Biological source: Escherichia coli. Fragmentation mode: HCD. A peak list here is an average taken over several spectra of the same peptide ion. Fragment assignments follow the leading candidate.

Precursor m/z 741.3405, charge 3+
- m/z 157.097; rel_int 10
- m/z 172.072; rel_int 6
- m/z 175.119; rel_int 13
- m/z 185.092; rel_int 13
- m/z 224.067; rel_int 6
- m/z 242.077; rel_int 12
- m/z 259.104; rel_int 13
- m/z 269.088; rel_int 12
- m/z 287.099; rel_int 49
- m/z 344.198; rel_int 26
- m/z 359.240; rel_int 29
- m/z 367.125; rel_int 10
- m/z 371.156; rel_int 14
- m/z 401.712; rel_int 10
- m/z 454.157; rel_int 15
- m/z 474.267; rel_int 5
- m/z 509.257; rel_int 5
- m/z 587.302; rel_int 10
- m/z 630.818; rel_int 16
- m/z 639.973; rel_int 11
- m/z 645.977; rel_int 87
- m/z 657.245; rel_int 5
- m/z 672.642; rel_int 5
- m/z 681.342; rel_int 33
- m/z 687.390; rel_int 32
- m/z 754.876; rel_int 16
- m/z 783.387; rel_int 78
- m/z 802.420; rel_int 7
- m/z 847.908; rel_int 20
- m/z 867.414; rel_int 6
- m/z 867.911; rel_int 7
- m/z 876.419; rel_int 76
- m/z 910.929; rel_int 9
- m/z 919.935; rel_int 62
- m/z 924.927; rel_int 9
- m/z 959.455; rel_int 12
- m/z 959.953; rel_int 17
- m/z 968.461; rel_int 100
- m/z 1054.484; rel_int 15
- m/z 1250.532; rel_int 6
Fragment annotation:
157.097 → int GV
172.072 → b2
175.119 → y1
185.092 → int PS
259.104 → a3
269.088 → b3-H2O
287.099 → b3
344.198 → y6 2+
359.240 → y3
367.125 → b4-NH3
371.156 → int PSGE
401.712 → y7 2+
454.157 → b5-NH3
474.267 → y4
509.257 → y9 2+
587.302 → y11 2+
630.818 → y12 2+
645.977 → y19 3+
657.245 → b7
681.342 → y13 2+
687.390 → y6
754.876 → y14 2+
783.387 → y15 2+
802.420 → y7
847.908 → y16 2+
867.414 → y17-H2O 2+
867.911 → y17-NH3 2+
876.419 → y17 2+
910.929 → y18-H2O 2+
919.935 → y18 2+
959.455 → y19-H2O 2+
959.953 → y19-NH3 2+
968.461 → y19 2+
1054.484 → y21 2+
Best match: NGN[Deamidated]PSGEGFTSGVTNN[Deamidated]GRDALR
Probability: 60%
Close rivals: N[Deamidated]GNPSGEGFTSGVTNN[Deamidated]GRDALR [40%]
The fragments leave the site open.
From protein: Outer membrane porin C (ompC, P06996) | Position in protein: 174-195